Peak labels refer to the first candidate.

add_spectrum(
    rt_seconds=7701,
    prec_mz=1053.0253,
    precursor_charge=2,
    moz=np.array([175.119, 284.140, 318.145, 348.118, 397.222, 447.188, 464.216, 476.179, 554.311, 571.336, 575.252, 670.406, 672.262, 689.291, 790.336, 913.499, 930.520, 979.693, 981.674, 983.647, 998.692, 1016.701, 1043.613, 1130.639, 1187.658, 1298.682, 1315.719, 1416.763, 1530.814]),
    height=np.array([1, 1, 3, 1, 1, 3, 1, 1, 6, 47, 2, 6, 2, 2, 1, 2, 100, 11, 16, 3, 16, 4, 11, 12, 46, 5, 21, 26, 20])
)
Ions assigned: 175.119 y1, 571.336 y4, 670.406 y5, 930.520 y7, 1043.613 y8, 1130.639 y9, 1187.658 y10, 1315.719 y11, 1416.763 y12, 1530.814 y13, 318.145 b2, 447.188 b3, 575.252 b4, 689.291 b5, 790.336 b6, 554.311 y4-NH3, 913.499 y7-NH3, 1298.682 y11-NH3, 672.262 b5-NH3, 284.140 internal-PW, 348.118 internal-W[Dioxidation]E, 397.222 internal-PWL, 476.179 internal-W[Dioxidation]EQ
Call: VW[Dioxidation]EQNTQGSIPYVPWLR (0.90)
Calculated mass: 2104.0378 Da
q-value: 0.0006
Protein match: Betaine lipid synthase (BTA1, Q6DN05)
Measured neutral mass: 2104.036 Da
Order not shown by the fragments: V1-W2, P11-Y12, P14-L16

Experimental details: The specimen is from Chlamydomonas reinhardtii. Conditions of this sample: material: isolated lipid droplets; treatment: nitrogen starvation; genotype: wild type. Protein cleavage by trypsin. Spectra from Q Exactive HF.